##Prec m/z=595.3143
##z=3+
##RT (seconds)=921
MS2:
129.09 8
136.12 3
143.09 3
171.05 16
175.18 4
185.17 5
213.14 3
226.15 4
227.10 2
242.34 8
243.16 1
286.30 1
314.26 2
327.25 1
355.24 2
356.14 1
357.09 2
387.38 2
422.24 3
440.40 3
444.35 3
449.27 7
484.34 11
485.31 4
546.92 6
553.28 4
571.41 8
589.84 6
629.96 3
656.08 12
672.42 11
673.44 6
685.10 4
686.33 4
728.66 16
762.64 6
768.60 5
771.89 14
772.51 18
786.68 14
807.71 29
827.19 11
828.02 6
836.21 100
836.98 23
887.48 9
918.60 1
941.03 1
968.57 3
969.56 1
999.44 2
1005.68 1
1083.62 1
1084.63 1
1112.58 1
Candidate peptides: {"IGASSERDAPQTSPVLR": "high"}
Mods: none | Monoisotopic mass: 1782.9224 Da | Mass error: -0.8 ppm | Explained intensity: 61% | Bonds covered: 12 of 16 | Protein's organism: Mus musculus
Assigned peaks:
175.18 y1
484.34 y4
571.41 y5
672.42 y6
449.27 y8²⁺
968.57 y9
1083.62 y10
685.10 y12²⁺
728.66 y13²⁺
771.89 y14²⁺
807.71 y15²⁺
836.21 y16²⁺
171.05 b2
887.48 b9
444.35 b9²⁺
1112.58 b11
440.40 y8-H2O²⁺
827.19 y16-H2O²⁺
143.09 a2
485.31 y4 13C
969.56 y9 13C

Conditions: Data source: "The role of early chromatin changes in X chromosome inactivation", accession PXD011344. The origin of the sample is Mus musculus. The digestion used trypsin. Fragmentation by HCD; spectra measured on Orbitrap Fusion. Fragments were measured at unit resolution, so match them within 0.5 m/z.